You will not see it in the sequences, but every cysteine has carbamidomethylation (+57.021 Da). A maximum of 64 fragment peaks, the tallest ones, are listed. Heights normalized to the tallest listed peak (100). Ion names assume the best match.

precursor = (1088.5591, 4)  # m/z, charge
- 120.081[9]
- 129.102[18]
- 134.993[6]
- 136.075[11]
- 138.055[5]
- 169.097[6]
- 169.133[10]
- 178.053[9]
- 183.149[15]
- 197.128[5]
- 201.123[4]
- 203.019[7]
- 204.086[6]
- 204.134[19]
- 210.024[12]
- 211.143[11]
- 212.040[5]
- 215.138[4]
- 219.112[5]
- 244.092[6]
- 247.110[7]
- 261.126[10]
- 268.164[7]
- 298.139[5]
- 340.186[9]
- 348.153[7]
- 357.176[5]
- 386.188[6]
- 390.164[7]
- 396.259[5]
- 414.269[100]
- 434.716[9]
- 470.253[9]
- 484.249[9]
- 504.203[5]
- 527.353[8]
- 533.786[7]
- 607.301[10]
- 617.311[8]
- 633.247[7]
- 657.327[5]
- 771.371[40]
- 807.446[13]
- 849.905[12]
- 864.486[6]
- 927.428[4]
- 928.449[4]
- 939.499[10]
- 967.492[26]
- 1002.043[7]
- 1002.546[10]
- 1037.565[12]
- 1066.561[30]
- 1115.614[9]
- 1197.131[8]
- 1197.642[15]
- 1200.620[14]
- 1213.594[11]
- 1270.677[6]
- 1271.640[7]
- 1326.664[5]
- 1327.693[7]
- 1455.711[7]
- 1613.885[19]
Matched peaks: y2 +GK (204.134), y4 +PI (414.269), y5 +I (527.353), y15 (1613.885), y15 2+ (807.446), y18 2+ +FEL (1002.043), y19 2+ +A (1037.565), y21 2+ +GV (1115.614), y22 2+ +Y (1197.131), b6 (657.327), b7 +N (771.371), b7 2+ (386.188), b8 2+ +P (434.716), b9 +V (967.492), b9 2+ (484.249), b10 +V (1066.561), b10 2+ (533.786), b11 +M[Oxidation] (1213.594), b11 2+ (607.301), b13 +LE (1455.711), b15 2+ +NE (849.905), y1-H2O (129.102), y4-H2O (396.259), a9 (939.499), internal PA (169.097), internal PV-CO (169.133), internal LP-CO (183.149), internal PV (197.128), internal LP (211.143), internal AF (219.112), internal EN (244.092), internal VM[Oxidation] (247.110), internal M[Oxidation]L (261.126), internal PIG (268.164), internal PAE (298.139), internal ELP (340.186), internal AFE (348.153), internal LEN (357.176), immonium F (120.081), immonium Y (136.075), y18 2+ isotope (1002.546), y22 2+ isotope (1197.642)
Top candidate: SAIRDNNPVVM[Oxidation]LENELM[Oxidation]YGVAFELPAEAQSKDFLIPIGK (highly likely, 90%)
Elemental formula: C194H308N48O61S2; Calculated mass: 4350.1916 Da; Explained intensity: 79%; Cleavages seen: 16 of 38; Source protein: Pyruvate dehydrogenase E1 component subunit beta, mitochondrial (Pdhb, Q9D051); Position in protein: 189-227; Organism: Mus musculus; Observed mass: 4350.207 Da

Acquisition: Source species: Mus musculus. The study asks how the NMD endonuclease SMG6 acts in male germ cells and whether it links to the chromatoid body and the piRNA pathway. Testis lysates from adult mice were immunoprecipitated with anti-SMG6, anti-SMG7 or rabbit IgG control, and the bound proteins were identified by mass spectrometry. Experimental condition: material: testis lysate; treatment: immunoprecipitation with anti-SMG7. Protease for the digest: trypsin. MS2 spectra: HCD, acquired on LTQ Orbitrap Elite.